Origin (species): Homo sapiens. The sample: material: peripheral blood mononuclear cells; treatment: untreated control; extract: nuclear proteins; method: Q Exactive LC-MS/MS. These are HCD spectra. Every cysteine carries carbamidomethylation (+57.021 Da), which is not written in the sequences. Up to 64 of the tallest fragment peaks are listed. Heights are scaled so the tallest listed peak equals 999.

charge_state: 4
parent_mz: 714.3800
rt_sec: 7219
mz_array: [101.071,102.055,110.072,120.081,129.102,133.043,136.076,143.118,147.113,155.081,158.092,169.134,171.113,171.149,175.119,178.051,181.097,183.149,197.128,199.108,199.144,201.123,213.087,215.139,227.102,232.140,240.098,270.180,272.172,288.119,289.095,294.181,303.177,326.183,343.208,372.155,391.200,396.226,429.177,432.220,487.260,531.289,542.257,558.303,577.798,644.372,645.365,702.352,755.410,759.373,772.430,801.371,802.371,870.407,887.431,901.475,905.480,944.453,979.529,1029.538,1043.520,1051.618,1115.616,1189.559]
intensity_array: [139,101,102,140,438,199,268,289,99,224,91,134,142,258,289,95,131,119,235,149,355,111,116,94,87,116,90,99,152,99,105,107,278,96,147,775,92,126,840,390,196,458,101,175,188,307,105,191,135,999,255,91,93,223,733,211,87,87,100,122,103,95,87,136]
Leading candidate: [+42.0106]-LVACTKVVAPTISSPVCQEQLVEAGR
P(correct): 90%
PTMs: acetylation on the N-terminus
Mass error: +6.3 ppm
Protein: Talin-1 (TLN1, Q9Y490)
Residues the ladder does not order: L1-V16
Marked peaks: 531.289 (y5), 432.220 (y4), 644.372 (y6), 175.119 (y1), 303.177 (y3), 772.430 (y7), 901.475 (y8), 133.043 (imm(C(cam))), 101.071 (imm(Q)), 1189.559 (y10), 755.410 (y7-NH3), 1029.538 (y9), 232.140 (y2), 102.055 (imm(E)), 270.180 (internal VVA), 158.092 (y1-NH3)